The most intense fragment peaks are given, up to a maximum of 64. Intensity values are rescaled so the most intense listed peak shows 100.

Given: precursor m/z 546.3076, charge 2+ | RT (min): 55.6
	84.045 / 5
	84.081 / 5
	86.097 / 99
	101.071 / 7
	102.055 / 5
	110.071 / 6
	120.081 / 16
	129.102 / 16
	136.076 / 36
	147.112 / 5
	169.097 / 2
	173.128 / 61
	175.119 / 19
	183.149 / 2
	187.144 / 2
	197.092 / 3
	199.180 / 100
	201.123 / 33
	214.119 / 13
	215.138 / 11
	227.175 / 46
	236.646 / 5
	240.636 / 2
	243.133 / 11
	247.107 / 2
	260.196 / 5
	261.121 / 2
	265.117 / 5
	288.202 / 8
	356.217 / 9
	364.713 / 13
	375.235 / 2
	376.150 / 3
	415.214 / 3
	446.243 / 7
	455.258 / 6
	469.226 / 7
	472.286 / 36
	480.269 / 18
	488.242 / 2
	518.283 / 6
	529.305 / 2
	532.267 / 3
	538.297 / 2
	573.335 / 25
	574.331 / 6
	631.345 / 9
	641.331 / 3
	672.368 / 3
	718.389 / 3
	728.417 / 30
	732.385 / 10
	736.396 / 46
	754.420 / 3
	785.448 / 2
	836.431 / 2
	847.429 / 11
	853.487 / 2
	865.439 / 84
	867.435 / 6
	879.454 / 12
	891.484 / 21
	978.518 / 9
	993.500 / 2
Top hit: LLEYTPSLR
Est. probability: 0.99
Modifications: none
Bond coverage: 8 of 8
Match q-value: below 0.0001
Protein match: Protein kinase domain-containing protein (100117808, A0A7M7M2H8)
Position in protein: 371-379
Observed mass: 1090.601 Da
Marked peaks:
	84.045 / 5 (immonium E-H2O)
	84.081 / 5 (?)
	86.097 / 99 (immonium L/I)
	101.071 / 7 (?)
	102.055 / 5 (immonium E)
	110.071 / 6 (?)
	120.081 / 16 (?)
	129.102 / 16 (?)
	136.076 / 36 (immonium Y)
	147.112 / 5 (?)
	169.097 / 2 (?)
	173.128 / 61 (internal SL-CO)
	175.119 / 19 (y1)
	183.149 / 2 (?)
	187.144 / 2 (?)
	197.092 / 3 (?)
	199.180 / 100 (a2)
	201.123 / 33 (internal SL)
	214.119 / 13 (?)
	215.138 / 11 (internal LE-CO)
	227.175 / 46 (b2)
	236.646 / 5 (y4²⁺)
	240.636 / 2 (?)
	243.133 / 11 (internal LE)
	247.107 / 2 (internal YT-H2O)
	260.196 / 5 (?)
	261.121 / 2 (?)
	265.117 / 5 (internal YT)
	288.202 / 8 (y2)
	356.217 / 9 (b3)
	364.713 / 13 (?)
	375.235 / 2 (y3)
	376.150 / 3 (?)
	415.214 / 3 (?)
	446.243 / 7 (?)
	455.258 / 6 (y4-NH3)
	469.226 / 7 (?)
	472.286 / 36 (y4)
	480.269 / 18 (?)
	488.242 / 2 (?)
	518.283 / 6 (?)
	529.305 / 2 (?)
	532.267 / 3 (?)
	538.297 / 2 (?)
	573.335 / 25 (y5)
	574.331 / 6 (?)
	631.345 / 9 (?)
	641.331 / 3 (?)
	672.368 / 3 (?)
	718.389 / 3 (y6-H2O)
	728.417 / 30 (?)
	732.385 / 10 (?)
	736.396 / 46 (y6)
	754.420 / 3 (?)
	785.448 / 2 (?)
	836.431 / 2 (?)
	847.429 / 11 (y7-H2O)
	853.487 / 2 (?)
	865.439 / 84 (y7)
	867.435 / 6 (?)
	879.454 / 12 (?)
	891.484 / 21 (?)
	978.518 / 9 (y8)
	993.500 / 2 (?)

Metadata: Species: Nasonia vitripennis. Proteomic profiling of heads, legs and testes of Nasonia vitripennis males across four successive pupal stages (white, red-eyed white, bicolor, black nymph), with a focus on testis differentiation. Each tissue and stage was sampled as three independent pools of 64 wasps. For digestion, trypsin was used. What were the spectra measured on? Q Exactive HF.